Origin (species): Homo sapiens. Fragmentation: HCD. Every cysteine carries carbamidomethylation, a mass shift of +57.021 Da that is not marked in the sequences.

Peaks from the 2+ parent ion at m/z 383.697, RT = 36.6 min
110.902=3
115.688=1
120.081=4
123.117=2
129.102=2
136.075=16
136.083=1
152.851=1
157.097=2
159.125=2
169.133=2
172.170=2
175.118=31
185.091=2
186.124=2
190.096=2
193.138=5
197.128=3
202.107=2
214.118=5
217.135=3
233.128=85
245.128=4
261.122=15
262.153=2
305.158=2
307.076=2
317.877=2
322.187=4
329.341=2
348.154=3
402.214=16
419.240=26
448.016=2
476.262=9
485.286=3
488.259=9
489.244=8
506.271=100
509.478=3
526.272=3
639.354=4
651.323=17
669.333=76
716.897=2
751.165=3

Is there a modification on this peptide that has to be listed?
No modification to report.

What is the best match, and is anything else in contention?
PYSPFR, probability 99%

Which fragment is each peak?
175.118 y1; 322.187 y2; 419.240 y3; 506.271 y4; 669.333 y5; 261.122 b2; 348.154 b3; 305.158 y2-NH3; 402.214 y3-NH3; 488.259 y4-H2O; 489.244 y4-NH3; 245.128 y4-NH3++; 651.323 y5-H2O; 233.128 a2; 157.097 int SP-CO; 185.091 int SP; 120.081 imm F; 136.075 imm Y

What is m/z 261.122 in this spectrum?
The ion at m/z 261.122 is b2, corresponding to the first 2 residues (PY), charge 1+.

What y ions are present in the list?
y1, y2, y3, y4 and y5.